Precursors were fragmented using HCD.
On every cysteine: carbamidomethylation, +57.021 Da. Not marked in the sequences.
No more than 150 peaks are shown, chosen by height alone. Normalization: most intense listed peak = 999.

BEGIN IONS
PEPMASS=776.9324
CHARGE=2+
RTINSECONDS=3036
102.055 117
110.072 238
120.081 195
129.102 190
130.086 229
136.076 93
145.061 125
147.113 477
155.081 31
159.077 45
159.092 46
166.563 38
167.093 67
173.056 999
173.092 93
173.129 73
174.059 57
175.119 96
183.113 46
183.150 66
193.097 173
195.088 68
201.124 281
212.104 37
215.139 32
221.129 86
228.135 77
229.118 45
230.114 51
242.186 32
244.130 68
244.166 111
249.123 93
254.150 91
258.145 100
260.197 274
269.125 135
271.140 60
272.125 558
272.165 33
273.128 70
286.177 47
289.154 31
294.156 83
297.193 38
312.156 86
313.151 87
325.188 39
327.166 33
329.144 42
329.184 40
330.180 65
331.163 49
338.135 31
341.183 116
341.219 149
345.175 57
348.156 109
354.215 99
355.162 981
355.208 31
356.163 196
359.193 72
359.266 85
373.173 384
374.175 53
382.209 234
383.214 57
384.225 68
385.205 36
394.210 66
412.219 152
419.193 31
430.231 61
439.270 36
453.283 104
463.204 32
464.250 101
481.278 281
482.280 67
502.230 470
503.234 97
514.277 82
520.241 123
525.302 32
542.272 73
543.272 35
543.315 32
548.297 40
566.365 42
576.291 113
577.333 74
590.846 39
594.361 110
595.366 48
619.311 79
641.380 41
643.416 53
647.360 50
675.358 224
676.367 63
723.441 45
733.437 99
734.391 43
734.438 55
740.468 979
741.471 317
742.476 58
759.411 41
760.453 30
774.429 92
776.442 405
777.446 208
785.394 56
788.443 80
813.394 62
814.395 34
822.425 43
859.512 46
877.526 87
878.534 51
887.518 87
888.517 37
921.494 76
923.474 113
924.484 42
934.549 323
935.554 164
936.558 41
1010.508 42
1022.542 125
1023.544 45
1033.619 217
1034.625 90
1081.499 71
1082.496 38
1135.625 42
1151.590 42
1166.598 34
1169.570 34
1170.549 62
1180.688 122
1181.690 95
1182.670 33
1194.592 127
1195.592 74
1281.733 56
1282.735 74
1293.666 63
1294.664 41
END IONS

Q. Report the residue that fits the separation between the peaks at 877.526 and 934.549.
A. The residue mass of glycine (G) is 57.021, which matches the gap of 57.023.

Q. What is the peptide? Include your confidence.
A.
- [Carbamyl]-EVTFVGHPGNLVIK 0.99

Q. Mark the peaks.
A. imm. E (102.055), imm. H (110.072), imm. F (120.081), y1-18 (129.102), y1-17 (130.086), a1 (145.061), y1 (147.113), int(PG) (155.081), int(GH-28) (167.093), b1 (173.056), int(VT-28) (173.129), b1 M+1 (174.059), int(VT-18) (183.113), int(GH) (195.088), int(VT) (201.124), int(TF-28) (221.129), int(NL) (228.135), y2-18 (242.186), a2 (244.130), int(TF) (249.123), y2 (260.197), int(PGN) (269.125), b2 (272.125), b2 M+1 (273.128), int(VGH) (294.156), a3 (345.175), b3-18 (355.162), b3-18 M+1 (356.163), y3 (359.266), b3 (373.173), b3 M+1 (374.175), int(PGNL) (382.209), int(PGNL) M+1 (383.214), int(GNLV) (384.225), y8(2+) (439.270), int(PGNLV) (481.278), int(PGNLV) M+1 (482.280), b4-18 (502.230), b4-18 M+1 (503.234), b4 (520.241), y11(2+) (590.846), int(PGNLVI) (594.361), int(PGNLVI) M+1 (595.366), b5 (619.311), y6 (643.416), y7-17 (723.441), y7 (740.468), y7 M+1 (741.471), y7 M+2 (742.476), a7 (785.394), b7 (813.394), b7 M+1 (814.395), y8 (877.526), y8 M+1 (878.534), y9 (934.549), y9 M+1 (935.554), y9 M+2 (936.558), y10 (1033.619), y10 M+1 (1034.625), b10 (1081.499), b10 M+1 (1082.496), a11 (1166.598), y11 (1180.688), y11 M+1 (1181.690), b11 (1194.592), b11 M+1 (1195.592), y12 (1281.733), y12 M+1 (1282.735), b12 (1293.666), b12 M+1 (1294.664)